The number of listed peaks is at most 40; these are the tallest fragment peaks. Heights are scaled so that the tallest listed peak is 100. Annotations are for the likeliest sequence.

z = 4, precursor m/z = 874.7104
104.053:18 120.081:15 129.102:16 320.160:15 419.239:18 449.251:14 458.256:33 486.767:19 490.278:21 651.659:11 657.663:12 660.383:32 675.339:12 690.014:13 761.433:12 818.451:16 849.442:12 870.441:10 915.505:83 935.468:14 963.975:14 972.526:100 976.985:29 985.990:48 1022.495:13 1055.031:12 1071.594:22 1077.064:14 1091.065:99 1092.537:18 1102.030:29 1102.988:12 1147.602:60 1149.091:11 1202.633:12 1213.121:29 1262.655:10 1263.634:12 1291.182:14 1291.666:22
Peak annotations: 104.053 -> immonium M; 120.081 -> immonium F; 419.239 -> y3; 449.251 -> y9-H2O^2; 458.256 -> y9^2; 486.767 -> y10^2; 490.278 -> y4; 657.663 -> b17^3; 660.383 -> y6; 690.014 -> b18^3; 761.433 -> y7; 818.451 -> y8; 849.442 -> b14^2; 915.505 -> y9; 935.468 -> b16^2; 972.526 -> y10; 976.985 -> b17-H2O^2; 985.990 -> b17^2; 1071.594 -> y11; 1091.065 -> b19^2; 1147.602 -> b20^2; 1202.633 -> y12; 1213.121 -> b21^2; 1262.655 -> b22^2
Matches: {"VFVHTNKNFRLPEDGDTPIIMVGPGTGIAPFR": "90%"}
Modifications: none | Chemical formula: C159H247N43O44S | Calculated mass: 3494.8133 Da | Mass error: -0.2 ppm | Cleavages seen: 14 of 31 | Protein: assimilatory sulfite reductase (NADPH) (Amuc_0631, B2UPJ1) | Protein positions: 215-246 | Organism: Akkermansia muciniphila | Neutral mass: 3494.812 Da | Residues whose order the peaks leave open: V1-D14, G15-D16, G27-I28, P30-R32

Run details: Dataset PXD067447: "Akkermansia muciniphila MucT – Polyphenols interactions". Species sampled: Akkermansia muciniphila ATCC BAA-835. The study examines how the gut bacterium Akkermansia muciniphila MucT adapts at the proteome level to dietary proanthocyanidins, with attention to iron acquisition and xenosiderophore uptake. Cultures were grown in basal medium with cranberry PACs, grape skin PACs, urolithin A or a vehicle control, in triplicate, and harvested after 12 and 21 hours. Experimental condition: strain: MucT (ATCC BAA-835); material: cells; medium: basal medium; treatment: vehicle control; time: 21 h. The sample was digested using trypsin. Instrument = Orbitrap Exploris 480; fragmentation = HCD.